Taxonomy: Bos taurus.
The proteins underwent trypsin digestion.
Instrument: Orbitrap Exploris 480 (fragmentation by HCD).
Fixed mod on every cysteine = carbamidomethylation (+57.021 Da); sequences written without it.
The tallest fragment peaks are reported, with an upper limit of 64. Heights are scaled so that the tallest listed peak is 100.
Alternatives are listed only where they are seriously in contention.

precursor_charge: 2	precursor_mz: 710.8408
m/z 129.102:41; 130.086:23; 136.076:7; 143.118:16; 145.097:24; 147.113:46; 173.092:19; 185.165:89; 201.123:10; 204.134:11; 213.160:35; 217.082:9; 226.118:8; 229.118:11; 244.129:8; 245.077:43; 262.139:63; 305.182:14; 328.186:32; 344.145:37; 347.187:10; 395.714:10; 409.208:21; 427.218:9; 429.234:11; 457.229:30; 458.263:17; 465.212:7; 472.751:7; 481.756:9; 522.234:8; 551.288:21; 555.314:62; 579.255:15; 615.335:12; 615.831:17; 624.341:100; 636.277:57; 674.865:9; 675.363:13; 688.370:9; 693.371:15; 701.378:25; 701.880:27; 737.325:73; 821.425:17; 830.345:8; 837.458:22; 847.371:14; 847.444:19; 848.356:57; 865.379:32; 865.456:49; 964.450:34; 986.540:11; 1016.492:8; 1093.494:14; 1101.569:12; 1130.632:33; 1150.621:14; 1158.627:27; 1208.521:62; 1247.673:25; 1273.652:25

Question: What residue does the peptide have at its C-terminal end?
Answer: K (lysine).

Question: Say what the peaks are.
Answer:
m/z 129.10: y1-H2O
m/z 130.09: y1-NH3
m/z 147.11: y1
m/z 185.17: a2
m/z 201.12: internal EV-CO
m/z 204.13: y2
m/z 213.16: b2
m/z 217.08: internal DE-CO
m/z 229.12: internal EV
m/z 245.08: internal DE
m/z 305.18: y3
m/z 328.19: b3
m/z 344.15: internal VDE
m/z 429.23: a4
m/z 457.23: b4
m/z 465.21: y4
m/z 522.23: y5
m/z 579.26: y6
m/z 636.28: y7
m/z 737.33: y8
m/z 847.37: y9-H2O
m/z 848.36: y9-NH3
m/z 865.38: y9
m/z 964.45: y10
m/z 1093.49: y11
m/z 1208.52: y12

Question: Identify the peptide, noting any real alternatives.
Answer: LVDEVQTGGGCTGK (0.99)

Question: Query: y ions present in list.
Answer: y1, y2, y3, y4, y5, y6, y7, y8, y9, y10, y11 and y12.

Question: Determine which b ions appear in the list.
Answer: b2, b3 and b4.